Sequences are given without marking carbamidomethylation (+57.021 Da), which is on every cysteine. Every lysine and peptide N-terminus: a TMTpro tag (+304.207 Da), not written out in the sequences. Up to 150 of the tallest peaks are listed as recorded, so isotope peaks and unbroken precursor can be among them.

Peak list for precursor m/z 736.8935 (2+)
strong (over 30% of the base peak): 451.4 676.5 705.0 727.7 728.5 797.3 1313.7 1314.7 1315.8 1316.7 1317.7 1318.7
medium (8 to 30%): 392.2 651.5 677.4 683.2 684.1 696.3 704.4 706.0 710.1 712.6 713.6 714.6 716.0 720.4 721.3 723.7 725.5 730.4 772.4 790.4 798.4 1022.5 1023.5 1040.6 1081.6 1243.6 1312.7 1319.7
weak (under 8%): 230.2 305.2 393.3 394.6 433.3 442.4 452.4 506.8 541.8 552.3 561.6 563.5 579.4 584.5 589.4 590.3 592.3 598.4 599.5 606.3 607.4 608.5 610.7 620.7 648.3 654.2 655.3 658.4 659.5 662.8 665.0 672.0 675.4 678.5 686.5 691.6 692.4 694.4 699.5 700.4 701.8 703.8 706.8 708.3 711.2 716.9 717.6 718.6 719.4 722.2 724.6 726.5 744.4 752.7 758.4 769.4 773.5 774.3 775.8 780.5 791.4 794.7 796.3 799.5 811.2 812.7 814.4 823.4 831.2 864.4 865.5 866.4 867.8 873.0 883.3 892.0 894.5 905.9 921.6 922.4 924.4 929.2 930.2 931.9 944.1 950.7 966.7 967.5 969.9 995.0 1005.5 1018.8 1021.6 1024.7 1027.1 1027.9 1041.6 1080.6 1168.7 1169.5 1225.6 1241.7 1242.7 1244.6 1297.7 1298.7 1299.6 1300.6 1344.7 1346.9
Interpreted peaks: 392.2 b(1) | 393.3 b(1) 13C | 433.3 y(1)-H2O | 451.4 y(1) | 452.4 y(1) 13C | 552.3 b(2) | 579.4 y(2) | 655.3 a(3) | 658.4 y(3)-H2O | 676.5 y(3) | 677.4 y(3) 13C | 727.7 parent-H2O²⁺ | 790.4 y(4) | 791.4 y(4) 13C | 797.3 b(4) | 798.4 b(4) 13C | 894.5 b(5) | 921.6 y(5) | 922.4 y(5) 13C | 1005.5 b(6)-NH3 | 1022.5 b(6) | 1023.5 b(6) 13C | 1081.6 y(6)
Possible identities:
1. SCMNPQK (0.99)
Theoretical neutral mass: 1471.7773 Da
Error: -3.3 ppm
Intensity explained: 28%
Backbone bonds with an ion: 6 of 6
Protein match: A-kinase anchor protein 11 (AKAP11, Q9UKA4)
Residues: 394-400
Protein's organism: Homo sapiens
Precursor neutral mass: 1471.772 Da

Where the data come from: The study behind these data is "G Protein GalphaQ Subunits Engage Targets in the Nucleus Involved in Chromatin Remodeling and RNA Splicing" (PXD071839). The material is from Homo sapiens. The sample: strain: HEK293A; material: cells; extract: streptavidin pulldown of biotinylated proteins; multiplexed conditions: Galphaq(Q209L)-TurboID, Galphaq(wild type)-TurboID, TurboID-CaaX control. Proteolysis: trypsin. Note that the data were acquired on Orbitrap Fusion with CID fragmentation. Fragment masses are of low resolution, good to about 0.5 m/z.